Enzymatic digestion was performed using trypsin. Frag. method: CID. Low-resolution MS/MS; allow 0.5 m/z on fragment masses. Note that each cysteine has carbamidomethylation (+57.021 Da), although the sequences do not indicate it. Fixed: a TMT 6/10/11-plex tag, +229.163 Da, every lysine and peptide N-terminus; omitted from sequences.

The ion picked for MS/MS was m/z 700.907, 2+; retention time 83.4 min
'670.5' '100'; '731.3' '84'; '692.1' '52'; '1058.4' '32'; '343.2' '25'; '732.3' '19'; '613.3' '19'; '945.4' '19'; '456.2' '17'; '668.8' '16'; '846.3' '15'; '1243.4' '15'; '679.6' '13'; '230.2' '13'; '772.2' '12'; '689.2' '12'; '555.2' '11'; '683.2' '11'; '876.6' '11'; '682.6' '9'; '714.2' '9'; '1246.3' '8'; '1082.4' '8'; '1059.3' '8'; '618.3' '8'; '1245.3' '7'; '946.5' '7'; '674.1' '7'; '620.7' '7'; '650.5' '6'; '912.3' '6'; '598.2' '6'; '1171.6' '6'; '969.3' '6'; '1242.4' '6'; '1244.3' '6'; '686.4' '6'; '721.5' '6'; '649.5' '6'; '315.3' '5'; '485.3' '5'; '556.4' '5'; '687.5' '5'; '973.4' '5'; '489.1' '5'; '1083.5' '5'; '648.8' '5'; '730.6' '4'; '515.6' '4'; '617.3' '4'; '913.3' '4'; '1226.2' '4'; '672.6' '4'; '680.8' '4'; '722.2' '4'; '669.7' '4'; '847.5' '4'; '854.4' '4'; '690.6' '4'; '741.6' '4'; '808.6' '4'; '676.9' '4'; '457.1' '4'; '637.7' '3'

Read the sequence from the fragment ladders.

For precursor m/z 700.907 and charge 2+: neutral mass 1399.799 Da.

Here is the y series, read from the C-terminus and starting from water plus a proton (19.018):
y 489.1: +470.1 = a gap that may be K(+229.16) + L/I (this step gives no order)
y 617.3: +128.2 = Q
y 731.3: +114.0 = N
y 846.3: +115.0 = D
y 945.4: +99.1 = V
y 1058.4: +113.0 = L/I
How far from the last y ion to MH+? 342.4 = L/I with the terminal +229.16

b series, read from the N-terminus, starting from a proton (1.007):
b1 343.2: +342.2 = L/I with the terminal +229.16
b2 456.2: +113.0 = L/I
b3 555.2: +99.0 = V
b4 670.5: +115.3 = D
b6 912.3: +241.8 = a gap that may be E + L/I, or N + Q (this step gives no order)
b7 969.3: +57.0 = G
b8 1082.4: +113.1 = L/I
Delta (MH+ - H2O - last b): 300.4 = a gap that may be H + Y, or N + W (this step gives no order)

Result: LLVDNQGL<gap 300.4>, incomplete where a mass is shown. L is written for L/I.

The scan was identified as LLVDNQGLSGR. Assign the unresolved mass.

SGR weighs 300.155, for the gap of 300.4.
Peptide mass: 1399.799 Da (calculated).

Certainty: secure
Fragment ions: 315.3 is a1+ | 343.2 is b1+ | 456.2 is b2+ | 457.1 is b2+ M+1 | 489.1 is y5+ | 555.2 is b3+ | 556.4 is b3+ M+1 | 617.3 is y6+ | 670.5 is b4+ | 692.1 is parent-H2O++ | 714.2 is y7-NH3+ | 731.3 is y7+ | 732.3 is y7+ M+1 | 846.3 is y8+ | 847.5 is y8+ M+1 | 912.3 is b6+ | 913.3 is b6+ M+1 | 945.4 is y9+ | 946.5 is y9+ M+1 | 969.3 is b7+ | 1058.4 is y10+ | 1059.3 is y10+ M+1 | 1082.4 is b8+ | 1083.5 is b8+ M+1